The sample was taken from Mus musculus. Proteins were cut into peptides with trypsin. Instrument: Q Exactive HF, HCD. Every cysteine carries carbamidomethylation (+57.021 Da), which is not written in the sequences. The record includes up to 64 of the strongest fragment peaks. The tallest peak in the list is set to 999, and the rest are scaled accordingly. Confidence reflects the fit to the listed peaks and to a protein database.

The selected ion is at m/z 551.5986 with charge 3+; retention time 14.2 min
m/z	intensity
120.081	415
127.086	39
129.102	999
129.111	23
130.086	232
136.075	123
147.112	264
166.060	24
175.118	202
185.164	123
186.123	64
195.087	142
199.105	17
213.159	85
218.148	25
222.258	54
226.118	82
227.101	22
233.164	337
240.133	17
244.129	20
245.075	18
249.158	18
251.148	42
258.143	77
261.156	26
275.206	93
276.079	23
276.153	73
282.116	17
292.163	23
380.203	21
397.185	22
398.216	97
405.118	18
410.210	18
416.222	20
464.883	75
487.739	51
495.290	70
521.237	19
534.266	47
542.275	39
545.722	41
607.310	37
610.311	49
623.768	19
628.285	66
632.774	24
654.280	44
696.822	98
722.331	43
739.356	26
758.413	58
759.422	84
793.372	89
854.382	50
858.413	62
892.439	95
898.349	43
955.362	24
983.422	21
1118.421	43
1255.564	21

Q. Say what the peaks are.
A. 147.112 -> y1 +K, 275.206 -> y2 +K, 495.290 -> y4 +GY, 610.311 -> y5 +D, 739.356 -> y6 +E, 854.382 -> y7 +D, 983.422 -> y8 +E, 1255.564 -> y11 +GSK, 628.285 -> y11(2+), 696.822 -> y12(2+) +H, 464.883 -> y12(3+), 261.156 -> b2 +FI, 398.216 -> b3 +H, 542.275 -> b5 +GS, 129.102 -> y1-H2O, 130.086 -> y1-NH3, 722.331 -> y6-NH3, 380.203 -> b3-H2O, 233.164 -> a2, 282.116 -> int HGS, 410.210 -> int HGSK, 120.081 -> imm(F), 136.075 -> imm(Y)

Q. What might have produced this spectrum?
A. FIHGSKEDEDGYKK
Posterior probability: 0.99